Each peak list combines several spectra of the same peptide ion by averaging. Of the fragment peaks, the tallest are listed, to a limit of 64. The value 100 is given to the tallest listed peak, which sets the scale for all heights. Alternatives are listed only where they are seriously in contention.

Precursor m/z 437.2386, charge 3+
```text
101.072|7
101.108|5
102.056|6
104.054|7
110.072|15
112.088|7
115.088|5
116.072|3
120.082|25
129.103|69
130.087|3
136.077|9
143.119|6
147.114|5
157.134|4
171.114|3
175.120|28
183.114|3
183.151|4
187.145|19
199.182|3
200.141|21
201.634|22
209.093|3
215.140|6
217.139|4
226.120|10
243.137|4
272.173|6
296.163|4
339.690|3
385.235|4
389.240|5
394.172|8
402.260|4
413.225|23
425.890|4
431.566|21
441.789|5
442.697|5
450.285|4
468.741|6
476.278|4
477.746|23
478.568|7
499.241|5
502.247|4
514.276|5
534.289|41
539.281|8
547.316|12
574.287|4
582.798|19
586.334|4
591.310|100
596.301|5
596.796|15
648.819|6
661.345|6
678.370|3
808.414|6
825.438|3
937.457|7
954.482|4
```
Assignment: KNIEFFEARR
Match probability: 0.99
Modifications: none
Calculated monoisotopic mass: 1308.6939 Da
Share of listed intensity explained: 56%
Cleavages seen: 7 of 9
Protein's organism: Escherichia coli
Marked peaks: 101.108 is a1+ | 102.056 is imm(E) | 112.088 is imm(R-NH3) | 120.082 is imm(F) | 175.120 is y1+ | 201.634 is y3++ | 215.140 is internal-IE-CO | 226.120 is b2-NH3+ | 243.137 is internal-IE | 339.690 is y5++ | 385.235 is y3-NH3+ | 402.260 is y3+ | 413.225 is y6++ | 431.566 is precursor-NH3+++ | 468.741 is y7-H2O++ | 477.746 is y7++ | 514.276 is y4-NH3+ | 534.289 is y8++ | 582.798 is y9-NH3++ | 591.310 is y9++ | 661.345 is y5-NH3+ | 678.370 is y5+ | 808.414 is y6-NH3+ | 825.438 is y6+ | 937.457 is y7-NH3+ | 954.482 is y7+

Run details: Sample species: Escherichia coli. MS/MS fragmentation: HCD.